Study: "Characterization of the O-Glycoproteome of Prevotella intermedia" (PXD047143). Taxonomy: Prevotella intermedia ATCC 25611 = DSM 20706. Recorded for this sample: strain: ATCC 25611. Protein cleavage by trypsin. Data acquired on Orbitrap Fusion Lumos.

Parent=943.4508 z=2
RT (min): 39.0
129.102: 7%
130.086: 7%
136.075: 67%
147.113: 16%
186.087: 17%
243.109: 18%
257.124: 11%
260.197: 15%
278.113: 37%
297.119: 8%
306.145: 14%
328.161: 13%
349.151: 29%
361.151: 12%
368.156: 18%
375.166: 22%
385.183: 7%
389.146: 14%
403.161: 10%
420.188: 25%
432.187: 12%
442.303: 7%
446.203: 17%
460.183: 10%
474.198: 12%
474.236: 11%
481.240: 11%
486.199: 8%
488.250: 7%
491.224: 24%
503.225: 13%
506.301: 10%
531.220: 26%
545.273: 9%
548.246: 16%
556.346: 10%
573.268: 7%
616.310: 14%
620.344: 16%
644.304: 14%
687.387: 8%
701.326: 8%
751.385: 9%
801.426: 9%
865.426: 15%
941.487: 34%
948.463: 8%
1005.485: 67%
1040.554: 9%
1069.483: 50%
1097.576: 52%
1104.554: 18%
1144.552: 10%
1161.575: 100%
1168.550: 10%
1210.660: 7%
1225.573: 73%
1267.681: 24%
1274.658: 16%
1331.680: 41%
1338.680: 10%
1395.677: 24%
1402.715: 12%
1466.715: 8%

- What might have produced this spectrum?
  1. AAYNAGIGVGM[+15.9949]NMNM[+15.9949]VIK - 99%

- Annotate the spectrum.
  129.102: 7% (y1-H2O+)
130.086: 7% (y1-NH3+)
136.075: 67% (imm(Y))
147.113: 16% (y1+)
186.087: 17% (?)
243.109: 18% (int(NAG))
257.124: 11% (?)
260.197: 15% (y2+)
278.113: 37% (?)
297.119: 8% (?)
306.145: 14% (b3+)
328.161: 13% (?)
349.151: 29% (int(AYN))
361.151: 12% (int(NM[+15.9949]V))
368.156: 18% (?)
375.166: 22% (?)
385.183: 7% (?)
389.146: 14% (?)
403.161: 10% (b4-NH3+)
420.188: 25% (b4+)
432.187: 12% (?)
442.303: 7% (y4-CH4SO+)
446.203: 17% (?)
460.183: 10% (?)
474.198: 12% (b5-NH3+)
474.236: 11% (int(NM[+15.9949]VI))
481.240: 11% (?)
486.199: 8% (?)
488.250: 7% (?)
491.224: 24% (b5+)
503.225: 13% (?)
506.301: 10% (y4+)
531.220: 26% (b6-NH3+)
545.273: 9% (?)
548.246: 16% (b6+)
556.346: 10% (y5-CH4SO+)
573.268: 7% (?)
616.310: 14% (?)
620.344: 16% (y5+)
644.304: 14% (b7-NH3+)
687.387: 8% (y6-CH4SO+)
701.326: 8% (b8-NH3+)
751.385: 9% (y6+)
801.426: 9% (y7-CH4SO+)
865.426: 15% (y7+)
941.487: 34% (?)
948.463: 8% (y8-CH4SO+)
1005.485: 67% (y9-CH4SO+)
1040.554: 9% (?)
1069.483: 50% (y9+)
1097.576: 52% (?)
1104.554: 18% (y10-CH4SO+)
1144.552: 10% (?)
1161.575: 100% (y11-CH4SO+)
1168.550: 10% (y10+)
1210.660: 7% (?)
1225.573: 73% (y11+)
1267.681: 24% (?)
1274.658: 16% (y12-CH4SO+)
1331.680: 41% (y13-CH4SO+)
1338.680: 10% (?)
1395.677: 24% (y13+)
1402.715: 12% (y14-CH4SO+)
1466.715: 8% (y14+)

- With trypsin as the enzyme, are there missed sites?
  No.